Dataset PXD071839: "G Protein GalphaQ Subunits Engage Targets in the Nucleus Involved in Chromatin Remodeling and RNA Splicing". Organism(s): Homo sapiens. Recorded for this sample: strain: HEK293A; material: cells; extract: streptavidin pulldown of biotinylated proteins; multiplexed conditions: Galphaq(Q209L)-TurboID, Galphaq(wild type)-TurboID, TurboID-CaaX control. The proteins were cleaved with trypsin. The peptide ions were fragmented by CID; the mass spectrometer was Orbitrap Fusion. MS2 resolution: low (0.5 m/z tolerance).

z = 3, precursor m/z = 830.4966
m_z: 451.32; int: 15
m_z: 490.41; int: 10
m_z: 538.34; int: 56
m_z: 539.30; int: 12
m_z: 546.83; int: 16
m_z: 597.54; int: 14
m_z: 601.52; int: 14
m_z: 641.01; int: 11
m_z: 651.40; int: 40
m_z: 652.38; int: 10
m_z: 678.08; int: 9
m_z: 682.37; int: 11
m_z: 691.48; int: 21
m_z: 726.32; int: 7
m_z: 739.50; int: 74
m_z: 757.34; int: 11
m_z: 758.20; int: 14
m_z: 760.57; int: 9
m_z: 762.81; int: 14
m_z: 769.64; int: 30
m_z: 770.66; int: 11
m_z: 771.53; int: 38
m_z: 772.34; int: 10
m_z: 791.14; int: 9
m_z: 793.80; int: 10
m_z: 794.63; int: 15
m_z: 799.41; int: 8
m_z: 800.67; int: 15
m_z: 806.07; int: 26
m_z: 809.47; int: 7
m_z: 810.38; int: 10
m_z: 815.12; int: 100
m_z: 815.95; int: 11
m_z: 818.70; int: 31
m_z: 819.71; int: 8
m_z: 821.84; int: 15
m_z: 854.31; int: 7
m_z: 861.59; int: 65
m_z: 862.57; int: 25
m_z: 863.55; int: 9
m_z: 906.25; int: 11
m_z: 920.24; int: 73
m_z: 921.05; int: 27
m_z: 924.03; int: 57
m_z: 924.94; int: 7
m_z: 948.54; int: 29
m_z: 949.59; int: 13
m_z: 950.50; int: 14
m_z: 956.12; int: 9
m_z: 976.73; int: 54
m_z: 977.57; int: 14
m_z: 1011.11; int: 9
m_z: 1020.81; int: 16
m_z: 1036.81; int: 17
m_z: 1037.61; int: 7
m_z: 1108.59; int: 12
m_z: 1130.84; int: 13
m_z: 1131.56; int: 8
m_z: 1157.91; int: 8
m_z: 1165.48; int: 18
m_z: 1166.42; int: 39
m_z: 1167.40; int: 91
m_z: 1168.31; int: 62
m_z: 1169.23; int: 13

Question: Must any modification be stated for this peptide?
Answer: Yes, it is modified: a TMTpro tag on the N-terminus, a TMTpro tag on K2, carbamidomethylation on C8 and a TMTpro tag on K14.

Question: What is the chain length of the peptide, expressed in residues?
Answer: Length: 14 residues.

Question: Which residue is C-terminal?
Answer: Lysine, i.e. K.

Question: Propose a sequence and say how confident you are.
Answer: (+304.21)-IK(+304.21)ELTSTC(+57.02)SPIISK(+304.21) (prob. 0.99)

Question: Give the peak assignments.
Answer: y1 (451.32) | b3++ (490.41) | y2 (538.34) | y2 iso1 (539.30) | b4++ (546.83) | b5++ (597.54) | b6++ (641.01) | y3 (651.40) | y3 iso1 (652.38) | b7-H2O++ (682.37) | b7++ or y13+++ (691.48) | b8++ (771.53) | b9-H2O++ (806.07) | b9++ (815.12) | y5 (861.59) | y5 iso1 (862.57) | b11++ (920.24) | y6 (948.54) | y6 iso1 (949.59) | b12++ (976.73) | b13-H2O++ (1011.11) | y13++ (1036.81) | y7 (1108.59)

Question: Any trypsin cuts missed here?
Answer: 1 found, after K2.